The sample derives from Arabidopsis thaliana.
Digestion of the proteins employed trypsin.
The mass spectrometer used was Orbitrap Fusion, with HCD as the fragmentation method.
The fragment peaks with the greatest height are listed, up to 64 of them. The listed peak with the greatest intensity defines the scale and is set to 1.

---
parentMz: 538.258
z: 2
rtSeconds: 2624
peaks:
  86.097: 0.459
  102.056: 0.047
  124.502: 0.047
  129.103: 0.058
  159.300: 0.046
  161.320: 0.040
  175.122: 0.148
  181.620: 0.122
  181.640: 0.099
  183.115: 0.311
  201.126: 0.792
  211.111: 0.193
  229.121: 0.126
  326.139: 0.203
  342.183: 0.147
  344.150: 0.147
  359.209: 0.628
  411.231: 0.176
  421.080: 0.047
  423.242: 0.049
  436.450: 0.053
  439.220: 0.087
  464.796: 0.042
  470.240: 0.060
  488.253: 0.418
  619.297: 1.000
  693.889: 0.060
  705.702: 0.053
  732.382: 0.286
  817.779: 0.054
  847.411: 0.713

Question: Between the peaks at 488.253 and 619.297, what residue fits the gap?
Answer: The interval measures 131.044 and matches methionine (M), residue mass 131.040.

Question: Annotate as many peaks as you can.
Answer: 175.122 y1 +R; 359.209 y3 +PS; 488.253 y4 +E; 619.297 y5 +M; 732.382 y6 +I; 847.411 y7 +D; 229.121 b2 +EV; 344.150 b3 +D; 342.183 y3-NH3; 470.240 y4-H2O; 211.111 b2-H2O; 326.139 b3-H2O; 102.056 a1; 201.126 a2; 86.097 L/I immonium

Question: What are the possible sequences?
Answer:
1) EVDIMEPSR, 0.99

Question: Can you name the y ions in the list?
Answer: y1, y3, y4, y5, y6 and y7.

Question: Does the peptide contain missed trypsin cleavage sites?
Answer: Missed sites: 0.

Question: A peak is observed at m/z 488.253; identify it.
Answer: Assignment for m/z 488.253: y4, i.e. the last 4 residues (EPSR), charge 1+.

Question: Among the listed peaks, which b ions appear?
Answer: b2 and b3.